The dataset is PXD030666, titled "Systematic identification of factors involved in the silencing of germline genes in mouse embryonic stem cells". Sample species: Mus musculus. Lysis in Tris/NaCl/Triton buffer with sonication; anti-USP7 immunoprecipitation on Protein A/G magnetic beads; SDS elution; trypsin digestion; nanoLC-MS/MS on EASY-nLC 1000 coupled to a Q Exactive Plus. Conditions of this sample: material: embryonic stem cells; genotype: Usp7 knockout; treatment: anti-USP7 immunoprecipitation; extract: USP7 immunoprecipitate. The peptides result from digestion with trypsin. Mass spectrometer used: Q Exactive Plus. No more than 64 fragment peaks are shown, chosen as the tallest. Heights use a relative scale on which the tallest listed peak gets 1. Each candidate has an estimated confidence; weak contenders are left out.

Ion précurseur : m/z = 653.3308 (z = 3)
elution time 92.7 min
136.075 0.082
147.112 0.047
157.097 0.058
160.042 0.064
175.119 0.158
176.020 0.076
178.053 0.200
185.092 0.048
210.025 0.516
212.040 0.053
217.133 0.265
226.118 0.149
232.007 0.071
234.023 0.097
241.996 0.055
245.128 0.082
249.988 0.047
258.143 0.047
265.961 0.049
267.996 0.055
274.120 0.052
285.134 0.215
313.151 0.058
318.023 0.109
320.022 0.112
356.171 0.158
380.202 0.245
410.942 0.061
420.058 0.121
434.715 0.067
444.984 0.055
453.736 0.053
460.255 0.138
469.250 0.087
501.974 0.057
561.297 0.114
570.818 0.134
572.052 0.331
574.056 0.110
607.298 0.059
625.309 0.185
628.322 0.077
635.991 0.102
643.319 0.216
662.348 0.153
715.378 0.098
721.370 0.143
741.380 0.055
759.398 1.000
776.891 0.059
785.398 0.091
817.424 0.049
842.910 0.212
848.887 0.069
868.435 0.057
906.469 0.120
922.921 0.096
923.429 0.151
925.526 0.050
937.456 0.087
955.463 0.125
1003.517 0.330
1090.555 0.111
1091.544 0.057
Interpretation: FHALSSPQSPFPTTPTSR
Certainty: 99%
Monoisotopic mass: 1956.9694 Da
Precursor mass error: +0.6 ppm
Intensity explained: 49%
Source protein: Signal-induced proliferation-associated 1-like protein 1 (Sipa1l1, Q8C0T5)
Location: 1539-1556
Taxon: Mus musculus
Annotated peaks:
ion	m/z
internal SP-CO	157.097
y(1)	175.119
internal SP	185.092
internal PQ	226.118
y(2)-NH3	245.128
b(2)	285.134
internal SPQ	313.151
b(3)	356.171
y(7)^2	380.202
b(8)^2	434.715
y(8)^2	453.736
y(4)	460.255
b(4)	469.250
y(5)	561.297
b(6)-H2O	625.309
b(6)	643.319
y(6)	662.348
y(7)-H2O	741.380
y(7)	759.398
b(8)	868.435
y(8)	906.469
b(9)-H2O	937.456
b(9)	955.463
y(9)	1003.517
y(10)	1090.555